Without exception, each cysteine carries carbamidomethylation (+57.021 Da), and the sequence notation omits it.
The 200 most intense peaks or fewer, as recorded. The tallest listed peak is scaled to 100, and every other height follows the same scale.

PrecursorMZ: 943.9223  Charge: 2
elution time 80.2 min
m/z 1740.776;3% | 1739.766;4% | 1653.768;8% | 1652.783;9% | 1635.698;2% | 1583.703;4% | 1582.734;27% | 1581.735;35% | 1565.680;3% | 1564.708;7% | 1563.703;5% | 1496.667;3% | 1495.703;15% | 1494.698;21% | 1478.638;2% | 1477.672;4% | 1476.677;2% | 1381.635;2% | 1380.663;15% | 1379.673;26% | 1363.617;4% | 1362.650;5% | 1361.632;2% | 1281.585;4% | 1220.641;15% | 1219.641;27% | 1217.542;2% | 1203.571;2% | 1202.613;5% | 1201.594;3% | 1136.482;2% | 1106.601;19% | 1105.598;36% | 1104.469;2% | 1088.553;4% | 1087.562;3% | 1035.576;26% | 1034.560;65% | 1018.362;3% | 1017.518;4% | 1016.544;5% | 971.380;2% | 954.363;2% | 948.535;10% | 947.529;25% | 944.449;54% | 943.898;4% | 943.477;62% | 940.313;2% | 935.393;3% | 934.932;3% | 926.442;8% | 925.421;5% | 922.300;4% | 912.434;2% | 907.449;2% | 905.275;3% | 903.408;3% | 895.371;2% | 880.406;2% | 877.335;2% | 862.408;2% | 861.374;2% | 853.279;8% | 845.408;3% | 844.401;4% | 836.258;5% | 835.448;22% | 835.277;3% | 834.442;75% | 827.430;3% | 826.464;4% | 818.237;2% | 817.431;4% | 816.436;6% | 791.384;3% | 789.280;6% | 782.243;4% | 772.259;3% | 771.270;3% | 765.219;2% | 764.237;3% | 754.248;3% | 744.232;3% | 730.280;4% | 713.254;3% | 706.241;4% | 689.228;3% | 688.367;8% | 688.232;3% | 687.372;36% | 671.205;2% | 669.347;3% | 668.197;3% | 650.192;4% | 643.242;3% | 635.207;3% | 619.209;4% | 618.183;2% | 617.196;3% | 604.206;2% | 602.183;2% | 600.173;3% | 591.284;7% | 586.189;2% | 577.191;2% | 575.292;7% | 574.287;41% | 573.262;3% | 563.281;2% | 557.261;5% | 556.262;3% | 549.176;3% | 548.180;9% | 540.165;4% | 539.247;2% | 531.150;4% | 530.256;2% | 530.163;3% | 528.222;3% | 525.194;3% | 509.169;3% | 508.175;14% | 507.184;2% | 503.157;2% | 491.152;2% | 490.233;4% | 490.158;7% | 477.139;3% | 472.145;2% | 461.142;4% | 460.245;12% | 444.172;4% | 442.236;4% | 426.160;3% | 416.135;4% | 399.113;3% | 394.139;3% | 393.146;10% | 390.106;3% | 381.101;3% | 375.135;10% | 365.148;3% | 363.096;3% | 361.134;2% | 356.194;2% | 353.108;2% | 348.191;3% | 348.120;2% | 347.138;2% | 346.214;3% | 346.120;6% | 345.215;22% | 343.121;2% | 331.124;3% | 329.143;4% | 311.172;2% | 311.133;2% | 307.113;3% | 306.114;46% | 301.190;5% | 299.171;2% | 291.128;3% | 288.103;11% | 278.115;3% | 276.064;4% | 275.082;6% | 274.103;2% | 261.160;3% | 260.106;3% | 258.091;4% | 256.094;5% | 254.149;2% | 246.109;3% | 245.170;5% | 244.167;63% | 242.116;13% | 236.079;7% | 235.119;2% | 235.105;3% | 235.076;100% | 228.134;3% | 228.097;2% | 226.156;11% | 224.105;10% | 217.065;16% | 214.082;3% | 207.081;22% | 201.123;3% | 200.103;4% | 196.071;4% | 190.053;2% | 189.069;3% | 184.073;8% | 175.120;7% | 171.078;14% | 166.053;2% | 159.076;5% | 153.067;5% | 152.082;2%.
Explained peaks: 159.076 (internal-SA) | 171.078 (b2-CH4SO) | 201.123 (internal-SI) | 207.081 (a2) | 217.065 (b2-H2O) | 226.156 (y2-H2O) | 228.097 (internal-SAS-H2O) | 228.134 (internal-LN) | 235.076 (b2) | 236.079 (b2 isotope) | 242.116 (b3-CH4SO) | 244.167 (y2) | 245.170 (y2 isotope) | 246.109 (internal-SAS) | 256.094 (internal-ASD-H2O) | 261.160 (internal-IF) | 274.103 (internal-ASD) | 275.082 (internal-CN) | 278.115 (a3) | 288.103 (b3-H2O) | 306.114 (b3) | 345.215 (y3) | 346.120 (internal-CNA) | 348.191 (internal-SIF) | 375.135 (b4-H2O) | 393.146 (b4) | 442.236 (y4-H2O) | 460.245 (y4) | 490.233 (internal-FLND) | 508.175 (b5) | 557.261 (y5-NH3) | 574.287 (y5) | 575.292 (y5 isotope) | 604.206 (b6-CH4SO) | 650.192 (b6-H2O) | 687.372 (y6) | 764.237 (b7-H2O) | 765.219 (b7-NH3) | 782.243 (b7) | 816.436 (y7-H2O) | 834.442 (y7) | 835.277 (b8-H2O) | 835.448 (y7 isotope) | 836.258 (b8-NH3) | 940.313 (b9) | 947.529 (y8) | 948.535 (y8 isotope) | 1016.544 (y9-H2O) | 1034.560 (y9) | 1105.598 (y10) | 1106.601 (y10 isotope) | 1136.482 (b11-CH4SO) | 1202.613 (y11-NH3) | 1219.641 (y11) | 1220.641 (y11 isotope) | 1362.650 (y12-NH3) | 1379.673 (y12) | 1476.677 (y13-H2O) | 1477.672 (y13-NH3) | 1478.638 (b14-CH4SO) | 1494.698 (y13) | 1495.703 (y13 isotope) | 1564.708 (y14-NH3) | 1581.735 (y14) | 1582.734 (y14 isotope) | 1652.783 (y15)
Sequence: M(+15.99)SASDCNASIFLNDTPK (almost certain, 99%)
Elemental formula: C77H123N21O30S2
Calculated mass: 1885.8186 Da
Explained intensity: 63%
Bonds covered: 14 of 16
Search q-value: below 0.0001
Protein's organism: Bombyx mori
Measured neutral mass: 1885.830 Da

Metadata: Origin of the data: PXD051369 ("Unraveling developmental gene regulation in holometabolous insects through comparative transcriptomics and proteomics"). Sample species: Bombyx mori. Experimental condition: material: whole animal; time: egg, freshly laid (white); stage: egg. Digestion of the proteins employed trypsin. Fragment spectra were generated by HCD and measured on Orbitrap Exploris 480.